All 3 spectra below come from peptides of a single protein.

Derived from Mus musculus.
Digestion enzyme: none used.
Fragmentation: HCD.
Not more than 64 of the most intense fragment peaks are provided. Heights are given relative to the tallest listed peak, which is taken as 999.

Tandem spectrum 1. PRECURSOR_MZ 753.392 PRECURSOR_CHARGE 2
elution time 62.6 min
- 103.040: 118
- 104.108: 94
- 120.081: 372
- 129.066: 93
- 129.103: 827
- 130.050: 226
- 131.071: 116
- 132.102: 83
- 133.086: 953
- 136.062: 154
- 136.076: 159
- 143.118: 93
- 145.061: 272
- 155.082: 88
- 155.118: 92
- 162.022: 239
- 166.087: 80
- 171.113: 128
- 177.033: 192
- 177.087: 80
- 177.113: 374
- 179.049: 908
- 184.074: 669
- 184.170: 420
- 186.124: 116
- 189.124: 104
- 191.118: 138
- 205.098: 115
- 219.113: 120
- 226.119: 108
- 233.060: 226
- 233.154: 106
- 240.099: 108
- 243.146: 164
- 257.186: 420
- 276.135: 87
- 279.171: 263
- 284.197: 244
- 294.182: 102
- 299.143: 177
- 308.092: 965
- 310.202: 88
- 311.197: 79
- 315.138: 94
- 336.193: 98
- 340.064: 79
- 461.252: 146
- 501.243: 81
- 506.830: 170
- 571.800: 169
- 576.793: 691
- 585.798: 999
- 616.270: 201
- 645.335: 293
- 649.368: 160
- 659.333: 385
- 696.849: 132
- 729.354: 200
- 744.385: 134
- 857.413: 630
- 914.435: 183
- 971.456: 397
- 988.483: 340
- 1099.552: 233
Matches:
1) [+42.0106]-SQSRDLQGGKAFGL [99%]
Peak labels:
ion	m/z
imm. F	120.081
b_1	130.050
y_1	132.102
y_2-H2O	171.113
y_2	189.124
b_2-H2O	240.099
internal GGK	243.146
internal AFG	276.135
y_3	336.193
b_4	501.243
b_11-H2O(2+)	576.793
b_11(2+)	585.798
b_5	616.270
y_7	649.368
b_12(2+)	659.333
b_6	729.354
precursor-H2O(2+)	744.385
b_7	857.413
b_8	914.435
b_9	971.456
b_10	1099.552

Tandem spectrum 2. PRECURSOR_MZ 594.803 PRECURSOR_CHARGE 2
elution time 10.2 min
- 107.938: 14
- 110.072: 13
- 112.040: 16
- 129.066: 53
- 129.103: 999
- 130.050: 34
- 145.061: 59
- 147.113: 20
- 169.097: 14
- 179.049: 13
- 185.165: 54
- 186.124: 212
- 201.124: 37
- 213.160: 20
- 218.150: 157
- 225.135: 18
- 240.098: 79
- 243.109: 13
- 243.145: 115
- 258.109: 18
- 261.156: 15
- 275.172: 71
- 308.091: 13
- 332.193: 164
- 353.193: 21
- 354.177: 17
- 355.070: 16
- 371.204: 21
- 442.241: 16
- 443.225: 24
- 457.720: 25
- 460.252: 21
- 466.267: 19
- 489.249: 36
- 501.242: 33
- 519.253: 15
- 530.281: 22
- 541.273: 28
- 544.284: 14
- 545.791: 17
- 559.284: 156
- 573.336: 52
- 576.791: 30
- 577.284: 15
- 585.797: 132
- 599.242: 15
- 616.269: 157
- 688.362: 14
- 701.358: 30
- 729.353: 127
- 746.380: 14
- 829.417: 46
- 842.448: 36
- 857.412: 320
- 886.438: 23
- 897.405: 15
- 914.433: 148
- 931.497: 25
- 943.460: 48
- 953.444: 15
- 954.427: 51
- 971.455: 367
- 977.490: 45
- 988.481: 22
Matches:
1) [+42.0106]-SQSRDLQGGKA [99%]
Peak labels:
ion	m/z
b_1	130.050
internal GK	186.124
y_2-NH3	201.124
y_2	218.150
b_2-H2O	240.098
internal QGG	243.109
internal GGK	243.145
b_2	258.109
y_3	275.172
y_4	332.193
internal QGGK	371.204
y_5-NH3	443.225
b_8(2+)	457.720
y_5	460.252
b_4	501.242
y_10(2+)	530.281
b_10-H2O(2+)	541.273
y_6	573.336
precursor-H2O(2+)	585.797
b_5-NH3	599.242
b_5	616.269
y_7	688.362
a_6	701.358
b_6	729.353
a_7	829.417
b_7	857.412
a_8	886.438
b_8-NH3	897.405
b_8	914.433
y_9	931.497
a_9	943.460
b_9-H2O	953.444
b_9-NH3	954.427
b_9	971.455

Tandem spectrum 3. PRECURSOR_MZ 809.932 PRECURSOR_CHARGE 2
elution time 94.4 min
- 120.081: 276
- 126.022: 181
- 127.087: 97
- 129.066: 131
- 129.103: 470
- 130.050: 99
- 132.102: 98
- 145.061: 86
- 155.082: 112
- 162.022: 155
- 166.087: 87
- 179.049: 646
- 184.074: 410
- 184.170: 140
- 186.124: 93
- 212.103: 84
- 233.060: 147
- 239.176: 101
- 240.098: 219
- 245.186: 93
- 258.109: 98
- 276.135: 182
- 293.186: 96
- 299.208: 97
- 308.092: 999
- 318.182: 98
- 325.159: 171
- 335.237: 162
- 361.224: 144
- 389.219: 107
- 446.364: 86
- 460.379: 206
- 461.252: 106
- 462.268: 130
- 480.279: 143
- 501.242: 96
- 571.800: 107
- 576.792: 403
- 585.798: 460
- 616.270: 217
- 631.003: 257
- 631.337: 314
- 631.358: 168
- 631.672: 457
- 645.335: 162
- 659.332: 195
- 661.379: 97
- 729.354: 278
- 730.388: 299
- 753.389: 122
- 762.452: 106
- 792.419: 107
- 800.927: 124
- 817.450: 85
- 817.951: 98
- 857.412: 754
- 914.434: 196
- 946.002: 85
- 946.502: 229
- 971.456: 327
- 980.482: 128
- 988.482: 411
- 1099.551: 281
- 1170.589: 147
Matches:
1) [+42.0106]-SQSRDLQGGKAFGLL [99%]
Peak labels:
ion	m/z
imm. F	120.081
b_1	130.050
y_1	132.102
b_2-H2O	240.098
y_2	245.186
b_2	258.109
internal AFG	276.135
internal FGL	318.182
internal AFGL	389.219
b_4	501.242
b_11-H2O(2+)	576.792
b_11(2+)	585.798
b_5	616.270
b_12(2+)	659.332
b_6	729.354
y_8	762.452
precursor-H2O(2+)	800.927
b_7	857.412
b_8	914.434
b_9	971.456
b_10	1099.551
b_11	1170.589

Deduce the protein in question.
Allograft inflammatory factor 1 (Aif1, O70200).

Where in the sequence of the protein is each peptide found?
SQSRDLQGGKA (2-12), SQSRDLQGGKAFGL (2-15), SQSRDLQGGKAFGLL (2-16).

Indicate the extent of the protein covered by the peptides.
The peptides cover 15 of the 147 residues, i.e. 10%.